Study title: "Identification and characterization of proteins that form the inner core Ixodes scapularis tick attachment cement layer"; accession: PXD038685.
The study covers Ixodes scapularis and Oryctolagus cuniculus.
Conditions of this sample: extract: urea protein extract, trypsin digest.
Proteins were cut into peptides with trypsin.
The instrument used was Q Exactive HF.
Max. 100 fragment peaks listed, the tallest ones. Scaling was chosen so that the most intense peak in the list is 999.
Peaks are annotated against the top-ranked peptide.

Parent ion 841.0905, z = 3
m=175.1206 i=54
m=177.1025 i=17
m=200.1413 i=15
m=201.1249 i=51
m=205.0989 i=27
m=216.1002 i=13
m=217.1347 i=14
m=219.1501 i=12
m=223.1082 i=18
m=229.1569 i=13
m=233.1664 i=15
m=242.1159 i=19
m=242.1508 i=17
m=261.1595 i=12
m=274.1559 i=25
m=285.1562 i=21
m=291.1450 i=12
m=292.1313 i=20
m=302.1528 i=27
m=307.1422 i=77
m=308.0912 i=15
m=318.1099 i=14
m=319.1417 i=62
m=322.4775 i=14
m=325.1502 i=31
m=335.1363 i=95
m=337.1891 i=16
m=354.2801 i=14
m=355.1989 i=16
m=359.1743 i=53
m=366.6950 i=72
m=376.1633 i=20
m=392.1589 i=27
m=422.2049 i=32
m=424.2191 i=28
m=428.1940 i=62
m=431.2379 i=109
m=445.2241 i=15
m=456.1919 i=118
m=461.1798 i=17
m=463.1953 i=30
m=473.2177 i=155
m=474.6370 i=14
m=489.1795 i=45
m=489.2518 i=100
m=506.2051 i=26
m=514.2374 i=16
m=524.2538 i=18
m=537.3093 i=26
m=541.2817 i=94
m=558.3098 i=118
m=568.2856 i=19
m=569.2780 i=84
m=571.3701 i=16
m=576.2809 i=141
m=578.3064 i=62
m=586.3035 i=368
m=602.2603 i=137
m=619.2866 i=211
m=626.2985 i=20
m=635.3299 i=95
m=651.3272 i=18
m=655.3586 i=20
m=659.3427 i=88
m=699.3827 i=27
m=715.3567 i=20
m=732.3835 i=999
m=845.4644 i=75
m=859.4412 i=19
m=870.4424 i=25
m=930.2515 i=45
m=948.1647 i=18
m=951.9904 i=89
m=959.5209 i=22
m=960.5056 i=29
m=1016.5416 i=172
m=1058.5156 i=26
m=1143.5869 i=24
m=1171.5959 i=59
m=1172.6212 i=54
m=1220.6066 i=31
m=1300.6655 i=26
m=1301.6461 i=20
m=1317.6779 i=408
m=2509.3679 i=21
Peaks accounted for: 175.1206 y1, 431.2379 y5, 578.3064 y6, 635.3299 y7, 732.3835 y8, 366.6950 y8++, 845.4644 y9, 959.5209 y10, 1016.5416 y11, 1317.6779 y14, 659.3427 y14++, 951.9904 y20++, 335.1363 b3, 392.1589 b4, 506.2051 b5, 619.2866 b6, 1301.6461 b13, 715.3567 y8-NH3, 1300.6655 y14-NH3, 489.1795 b5-NH3, 602.2603 b6-NH3, 307.1422 a3, 177.1025 internal-GF-CO, 205.0989 internal-GF, 285.1562 internal-GNL, 302.1528 internal-PGF, 319.1417 internal-FGN, 359.1743 internal-PGFG, 376.1633 internal-GFGN, 473.2177 internal-PGFGN, 586.3035 internal-PGFGNL
Best hit: (carb)-SGFGNLPGFGNLPGFGNLPGFGGAAR (0.70); other (0.30)